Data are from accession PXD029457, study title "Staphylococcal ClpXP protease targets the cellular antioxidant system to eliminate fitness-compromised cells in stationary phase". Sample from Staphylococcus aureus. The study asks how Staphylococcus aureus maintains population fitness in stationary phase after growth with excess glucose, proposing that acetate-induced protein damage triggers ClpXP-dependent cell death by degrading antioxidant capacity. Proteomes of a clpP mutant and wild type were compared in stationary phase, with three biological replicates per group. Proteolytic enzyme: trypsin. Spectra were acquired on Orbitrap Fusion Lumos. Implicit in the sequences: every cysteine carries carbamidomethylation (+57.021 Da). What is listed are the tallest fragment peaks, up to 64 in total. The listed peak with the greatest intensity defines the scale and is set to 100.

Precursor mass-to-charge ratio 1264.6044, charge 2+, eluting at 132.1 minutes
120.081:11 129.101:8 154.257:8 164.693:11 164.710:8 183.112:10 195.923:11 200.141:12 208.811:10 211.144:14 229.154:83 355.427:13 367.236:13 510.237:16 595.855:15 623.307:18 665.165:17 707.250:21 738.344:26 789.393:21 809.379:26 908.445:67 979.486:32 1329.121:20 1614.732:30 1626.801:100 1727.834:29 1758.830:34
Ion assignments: 211.144: y2-H2O, 229.154: y2, 510.237: b5, 623.307: b6, 738.344: b7, 809.379: b8, 908.445: b9, 979.486: b10
Assignment: HDSIGIDAVAM(ox)CVNDILTTGAEPL
How sure: very likely, 90%
Mods: oxidation on M11; Chemical formula: C106H174N28O39S2; Monoisotopic mass: 2527.1934 Da; Precursor error: +0.3 ppm; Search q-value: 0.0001; Protein: Phosphoribosylformylglycinamidine cyclo-ligase (purM, P67721); Taxon: Staphylococcus aureus; Specificity: one end was not made by the enzyme; Residues the ladder does not order: H1-G5, M11-E22, P23-L24